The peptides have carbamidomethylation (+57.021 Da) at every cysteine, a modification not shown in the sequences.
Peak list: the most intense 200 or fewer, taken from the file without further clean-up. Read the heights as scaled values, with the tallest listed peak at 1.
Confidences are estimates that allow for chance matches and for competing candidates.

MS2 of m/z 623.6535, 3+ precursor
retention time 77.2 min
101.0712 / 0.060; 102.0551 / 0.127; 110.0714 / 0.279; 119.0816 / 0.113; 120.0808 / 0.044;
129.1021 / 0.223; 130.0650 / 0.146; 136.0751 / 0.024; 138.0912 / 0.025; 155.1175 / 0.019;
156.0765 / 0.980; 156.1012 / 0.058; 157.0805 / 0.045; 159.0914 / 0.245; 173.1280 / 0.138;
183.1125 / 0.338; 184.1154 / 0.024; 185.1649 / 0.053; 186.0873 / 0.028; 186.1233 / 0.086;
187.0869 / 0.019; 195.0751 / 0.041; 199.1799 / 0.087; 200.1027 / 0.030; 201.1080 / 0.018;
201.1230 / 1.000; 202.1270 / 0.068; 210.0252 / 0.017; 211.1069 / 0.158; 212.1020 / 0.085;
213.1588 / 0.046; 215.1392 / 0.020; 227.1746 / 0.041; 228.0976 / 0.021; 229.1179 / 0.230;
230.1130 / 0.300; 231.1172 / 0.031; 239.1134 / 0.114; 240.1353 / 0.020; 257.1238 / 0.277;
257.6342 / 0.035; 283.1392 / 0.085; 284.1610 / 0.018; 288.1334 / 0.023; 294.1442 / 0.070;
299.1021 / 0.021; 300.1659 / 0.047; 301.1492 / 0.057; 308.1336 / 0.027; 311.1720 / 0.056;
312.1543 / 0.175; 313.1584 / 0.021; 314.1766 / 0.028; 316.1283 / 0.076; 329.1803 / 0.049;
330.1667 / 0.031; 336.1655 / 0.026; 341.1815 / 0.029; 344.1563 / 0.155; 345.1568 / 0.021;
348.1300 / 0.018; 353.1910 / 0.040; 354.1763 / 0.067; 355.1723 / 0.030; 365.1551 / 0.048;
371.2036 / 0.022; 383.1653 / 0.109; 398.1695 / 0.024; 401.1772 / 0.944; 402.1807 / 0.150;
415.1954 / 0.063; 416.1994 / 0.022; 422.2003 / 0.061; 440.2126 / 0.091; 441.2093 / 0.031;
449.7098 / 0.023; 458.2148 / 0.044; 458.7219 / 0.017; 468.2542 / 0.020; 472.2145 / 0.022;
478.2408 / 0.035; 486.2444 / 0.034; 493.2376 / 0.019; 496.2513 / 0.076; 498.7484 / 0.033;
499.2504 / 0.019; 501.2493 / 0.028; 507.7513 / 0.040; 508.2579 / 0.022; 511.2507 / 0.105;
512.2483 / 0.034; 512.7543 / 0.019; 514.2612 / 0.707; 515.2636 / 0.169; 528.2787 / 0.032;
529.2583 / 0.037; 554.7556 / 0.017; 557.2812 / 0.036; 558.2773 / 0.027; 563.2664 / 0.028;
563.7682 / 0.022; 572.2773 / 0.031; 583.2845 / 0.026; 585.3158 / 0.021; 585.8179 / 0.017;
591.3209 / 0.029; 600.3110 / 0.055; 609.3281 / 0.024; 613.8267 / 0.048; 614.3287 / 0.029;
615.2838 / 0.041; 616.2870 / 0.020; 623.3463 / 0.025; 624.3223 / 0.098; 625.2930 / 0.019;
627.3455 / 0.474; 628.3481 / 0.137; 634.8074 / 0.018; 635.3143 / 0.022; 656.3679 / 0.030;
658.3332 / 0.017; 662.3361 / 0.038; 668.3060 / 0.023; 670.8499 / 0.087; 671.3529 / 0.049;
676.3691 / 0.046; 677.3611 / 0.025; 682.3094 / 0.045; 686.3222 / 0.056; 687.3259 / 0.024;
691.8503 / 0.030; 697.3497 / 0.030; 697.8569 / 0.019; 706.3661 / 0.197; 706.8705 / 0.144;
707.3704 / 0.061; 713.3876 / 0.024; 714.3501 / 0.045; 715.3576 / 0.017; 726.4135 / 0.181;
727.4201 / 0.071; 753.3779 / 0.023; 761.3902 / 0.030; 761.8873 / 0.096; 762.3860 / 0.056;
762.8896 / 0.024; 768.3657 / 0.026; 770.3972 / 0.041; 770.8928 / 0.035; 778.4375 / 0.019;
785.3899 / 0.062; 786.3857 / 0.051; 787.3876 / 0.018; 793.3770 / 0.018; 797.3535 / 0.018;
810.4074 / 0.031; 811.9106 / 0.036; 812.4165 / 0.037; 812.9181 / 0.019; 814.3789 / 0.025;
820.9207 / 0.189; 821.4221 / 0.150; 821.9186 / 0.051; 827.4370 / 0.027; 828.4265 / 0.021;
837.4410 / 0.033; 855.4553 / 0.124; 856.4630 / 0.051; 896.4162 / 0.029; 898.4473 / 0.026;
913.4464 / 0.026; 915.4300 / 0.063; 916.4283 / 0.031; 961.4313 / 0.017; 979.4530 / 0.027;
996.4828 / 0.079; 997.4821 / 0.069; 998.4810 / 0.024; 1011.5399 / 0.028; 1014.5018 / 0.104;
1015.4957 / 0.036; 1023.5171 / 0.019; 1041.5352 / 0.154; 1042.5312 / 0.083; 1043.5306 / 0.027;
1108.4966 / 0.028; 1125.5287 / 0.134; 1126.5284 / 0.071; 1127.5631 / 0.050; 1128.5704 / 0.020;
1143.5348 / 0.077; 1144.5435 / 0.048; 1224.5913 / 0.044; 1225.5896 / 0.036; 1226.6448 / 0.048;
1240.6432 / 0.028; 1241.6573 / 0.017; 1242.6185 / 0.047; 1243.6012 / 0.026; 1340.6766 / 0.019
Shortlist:
1. EVTQANGKWEVLIGSTH (99%)
PTMs: none
Explained intensity: 76%
Cleavages seen: 15 of 16
From protein: Syntaxin-binding protein 1 (STXBP1, P61764)
Organism: Homo sapiens
Precursor neutral mass: 1867.939 Da
Residues whose order the peaks leave open: E1-V2
Interpreted peaks: 101.07 (imm Q) | 102.06 (a1) | 110.07 (imm H) | 156.08 (y1) | 157.08 (y1+i) | 159.09 (imm W) | 185.16 (internal VL-28) | 186.09 (internal AN) | 186.12 (internal GK) | 199.18 (internal LI-28) | 200.10 (internal QA) | 201.12 (a2) | 202.13 (a2+i) | 211.11 (b2-18) | 212.10 (internal TQ-18) | 213.16 (internal VL) | 227.17 (internal LI) | 229.12 (b2) | 230.11 (internal TQ) | 231.12 (internal TQ+i) | 239.11 (y2-18) | 257.12 (y2) | 257.63 (y5(2+)) | 283.14 (internal TQA-18) | 288.13 (internal WE-28) | 300.17 (internal NGK) | 301.15 (internal TQA) | 311.17 (internal VTQ-18) | 312.15 (b3-18) | 313.16 (b3-18+i) | 314.18 (y6(2+)) | 316.13 (internal WE) | 329.18 (internal VTQ) | 330.17 (b3) | 344.16 (y3) | 345.16 (y3+i) | 371.20 (internal ANGK) | 383.17 (y4-18) | 401.18 (y4) | 402.18 (y4+i) | 415.20 (internal WEV) | 416.20 (internal WEV+i) | 440.21 (b4-18) | 486.24 (internal NGKW) | 496.25 (y5-18) | 498.75 (b9-18(2+)) | 499.25 (b9-18(2+)+i) | 507.75 (b9(2+)) | 508.26 (b9(2+)+i) | 511.25 (b5-18) | 514.26 (y5) | 515.26 (y5+i) | 528.28 (internal WEVL) | 529.26 (b5) | 563.27 (b10-18(2+)) | 563.77 (b10-18(2+)+i) | 572.28 (b10(2+)) | 585.32 (y10(2+)) | 585.82 (y10(2+)+i) | 613.83 (y11(2+)) | 614.33 (y11(2+)+i) | 625.29 (b6-18) | 627.35 (y6) | 628.35 (y6+i) | 662.34 (y12-17(2+)) | 670.85 (y12(2+)) | 671.35 (y12(2+)+i) | 682.31 (b7-18) | 706.37 (y13(2+)) | 706.87 (y13(2+)+i) | 707.37 (y13(2+)+2i) | 726.41 (y7) | 727.42 (y7+i) | 761.39 (y14-18(2+)) | 761.89 (y14-17(2+)) | 762.39 (y14-17(2+)+i) | 762.89 (y14-17(2+)+2i) | 770.40 (y14(2+)) | 770.89 (y14(2+)+i) | 810.41 (b8-18) | 811.91 (y15-18(2+)) | 812.42 (y15-18(2+)+i) | 812.92 (y15-18(2+)+2i) | 820.92 (y15(2+)) | 821.42 (y15(2+)+i) | 821.92 (y15(2+)+2i) | 828.43 (b8) | 837.44 (y8-18) | 855.46 (y8) | 856.46 (y8+i) | 996.48 (b9-18) | 997.48 (b9-18+i) | 998.48 (b9-18+2i) | 1014.50 (b9) | 1023.52 (y9-18) | 1041.54 (y9) | 1042.53 (y9+i) | 1043.53 (y9+2i) | 1125.53 (b10-18) | 1126.53 (b10-18+i) | 1143.53 (b10) | 1144.54 (b10+i) | 1224.59 (b11-18) | 1225.59 (b11-18+i) | 1226.64 (y11) | 1242.62 (b11)

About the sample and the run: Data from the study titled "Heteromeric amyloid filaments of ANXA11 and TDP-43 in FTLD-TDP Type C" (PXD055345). Organism(s): Homo sapiens. The protease here was chymotrypsin. For these measurements the instrument was Q Exactive Plus and fragmentation was done by HCD.